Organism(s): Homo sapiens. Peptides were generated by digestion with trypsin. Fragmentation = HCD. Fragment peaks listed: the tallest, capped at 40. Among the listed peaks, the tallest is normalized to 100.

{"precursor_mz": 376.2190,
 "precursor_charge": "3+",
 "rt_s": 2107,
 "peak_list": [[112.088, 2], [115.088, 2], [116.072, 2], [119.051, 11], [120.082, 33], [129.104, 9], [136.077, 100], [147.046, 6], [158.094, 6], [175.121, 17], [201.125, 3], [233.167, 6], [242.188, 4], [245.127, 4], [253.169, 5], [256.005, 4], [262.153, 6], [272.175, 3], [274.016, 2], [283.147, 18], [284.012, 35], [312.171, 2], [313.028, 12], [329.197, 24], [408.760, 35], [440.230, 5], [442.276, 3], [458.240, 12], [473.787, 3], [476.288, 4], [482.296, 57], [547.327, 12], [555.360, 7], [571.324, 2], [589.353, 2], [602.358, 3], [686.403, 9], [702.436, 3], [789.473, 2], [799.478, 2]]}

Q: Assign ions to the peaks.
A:
- y1 +R, 175.121
- y2 +S, 262.153
- y4 +TI, 476.288
- y5 +A, 547.327
- y7^2 +LR, 408.760
- y8^2 +F, 482.296
- y1-17, 158.094
- y2-17, 245.127
- y6-17, 686.403
- y8-17^2, 473.787
- a2, 283.147
- internal IS, 201.125
- internal RAT, 329.197
- imm(R-17), 112.088
- imm(F), 120.082
- imm(Y), 136.077

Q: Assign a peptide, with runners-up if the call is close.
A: YFLRATISR
Conf.: very strong, 99%

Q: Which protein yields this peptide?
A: Vacuolar protein sorting-associated protein 26B (VPS26B, Q4G0F5), residues 128 to 136.

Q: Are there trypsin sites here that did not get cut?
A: Count: 1. Location: after R4.

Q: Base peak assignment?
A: At m/z 136.077: imm(Y), corresponding to the immonium ion of tyrosine.